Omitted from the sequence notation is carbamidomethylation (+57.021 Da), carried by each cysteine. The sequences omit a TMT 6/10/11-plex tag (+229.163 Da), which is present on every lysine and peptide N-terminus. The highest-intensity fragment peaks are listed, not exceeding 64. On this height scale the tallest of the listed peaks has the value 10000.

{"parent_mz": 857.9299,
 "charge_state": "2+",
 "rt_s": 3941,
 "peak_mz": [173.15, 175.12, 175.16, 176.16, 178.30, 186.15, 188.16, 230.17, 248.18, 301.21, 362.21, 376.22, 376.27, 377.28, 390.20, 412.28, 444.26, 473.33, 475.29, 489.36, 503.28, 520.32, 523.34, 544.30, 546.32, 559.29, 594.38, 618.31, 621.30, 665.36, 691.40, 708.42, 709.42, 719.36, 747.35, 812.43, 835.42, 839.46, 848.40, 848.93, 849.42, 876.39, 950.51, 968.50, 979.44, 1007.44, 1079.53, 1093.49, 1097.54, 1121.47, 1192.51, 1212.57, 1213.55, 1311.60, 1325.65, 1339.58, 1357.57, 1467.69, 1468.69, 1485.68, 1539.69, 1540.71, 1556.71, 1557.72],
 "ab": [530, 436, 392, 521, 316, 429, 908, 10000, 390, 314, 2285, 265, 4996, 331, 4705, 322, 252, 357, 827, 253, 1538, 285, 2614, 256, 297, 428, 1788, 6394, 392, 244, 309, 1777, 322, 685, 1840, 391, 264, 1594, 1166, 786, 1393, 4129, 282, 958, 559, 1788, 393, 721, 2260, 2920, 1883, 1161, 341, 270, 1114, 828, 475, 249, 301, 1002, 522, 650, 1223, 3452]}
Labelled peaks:
- y1, 376.27
- y2, 523.34
- y3, 594.38
- y4, 708.42
- y5, 839.46
- y6, 968.50
- y7, 1097.54
- y8, 1212.57
- y9, 1325.65
- b1, 390.20
- b2, 503.28
- b3, 618.31
- b4, 747.35
- b5, 876.39
- b6, 1007.44
- b7, 1121.47
- b8, 1192.51
- b9, 1339.58
- y4-NH3, 691.40
- y7-H2O, 1079.53
- a1, 362.21
- a2, 475.29
- a4, 719.36
- a5, 848.40
- a6, 979.44
- precursor-H2O^2, 848.93
- precursor-NH3^2, 849.42
- cleaved tag, 230.17
Proposed peptides:
- CLDEEMNAFK [99%]
Modified residues: only the fixed ones; Molecular formula: C68[13C]8H121N15[15N]2O23S2; Calculated mass: 1713.8472 Da; Error: -1.1 ppm; Share of listed intensity explained: 77%; Bonds covered: 9 of 9; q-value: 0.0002; From protein: Septin-6 (Septin6, Q9R1T4); Location: 388-397; Organism: Mus musculus; Neutral mass: 1713.845 Da; Stretches of unproven order: none

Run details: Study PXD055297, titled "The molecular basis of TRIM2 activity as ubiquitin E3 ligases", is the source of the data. Organisms in this study: Homo sapiens and Mus musculus. Enzyme used for proteolysis: trypsin. Fragmentation type: HCD.